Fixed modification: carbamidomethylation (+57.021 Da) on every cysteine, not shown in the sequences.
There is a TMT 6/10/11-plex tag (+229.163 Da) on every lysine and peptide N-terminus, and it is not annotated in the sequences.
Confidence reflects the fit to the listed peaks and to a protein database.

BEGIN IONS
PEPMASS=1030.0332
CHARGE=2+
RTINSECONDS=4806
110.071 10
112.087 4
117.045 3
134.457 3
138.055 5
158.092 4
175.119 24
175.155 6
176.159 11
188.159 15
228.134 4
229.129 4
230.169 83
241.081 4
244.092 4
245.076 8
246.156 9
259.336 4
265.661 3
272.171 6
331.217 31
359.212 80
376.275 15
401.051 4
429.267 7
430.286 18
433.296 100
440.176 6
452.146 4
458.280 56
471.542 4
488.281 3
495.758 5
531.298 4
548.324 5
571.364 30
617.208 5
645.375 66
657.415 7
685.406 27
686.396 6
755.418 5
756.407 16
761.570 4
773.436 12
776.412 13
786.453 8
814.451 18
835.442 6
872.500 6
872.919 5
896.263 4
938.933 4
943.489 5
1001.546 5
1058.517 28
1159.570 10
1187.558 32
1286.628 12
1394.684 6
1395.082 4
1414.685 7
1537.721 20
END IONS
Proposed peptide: EVLNEEDEVQPN(+0.98)GK (99%)
Mods: deamidation on N12
Elemental formula: C82[13C]8H145N19[15N]2O33
Calculated monoisotopic mass: 2058.0523 Da
Precursor error: -0.2 ppm
Backbone bonds with an ion: 13 of 13
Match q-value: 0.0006
Protein match: Fatty acid CoA ligase Acsl3 (ACSL3, O95573)
Protein positions: 109-122
Taxon: Homo sapiens
Measured neutral mass: 2058.052 Da
Residues whose order the peaks leave open: none
Peak assignments: [(228.134, "int. LN"), (230.169, "whole tag"), (244.092, "int. NE"), (245.076, "int. ED"), (331.217, "a1"), (359.212, "b1"), (376.275, "y1"), (430.286, "a2"), (433.296, "y2"), (458.280, "b2"), (531.298, "y3-NH3"), (548.324, "y3"), (571.364, "b3"), (645.375, "y4"), (657.415, "a4"), (685.406, "b4"), (756.407, "y5-NH3"), (773.436, "y5"), (786.453, "a5"), (814.451, "b5"), (872.500, "y6"), (943.489, "b6"), (1001.546, "y7"), (1058.517, "b7"), (1159.570, "a8"), (1187.558, "b8"), (1286.628, "b9"), (1414.685, "b10")]

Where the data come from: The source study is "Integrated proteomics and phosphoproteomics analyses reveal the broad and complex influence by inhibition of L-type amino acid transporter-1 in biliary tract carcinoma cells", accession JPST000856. Taxonomy: Homo sapiens. Recorded for this sample: strain: KKU-213; material: biliary tract cancer cells; extract: whole proteome. Proteolysis: trypsin. Instrument used: Q Exactive.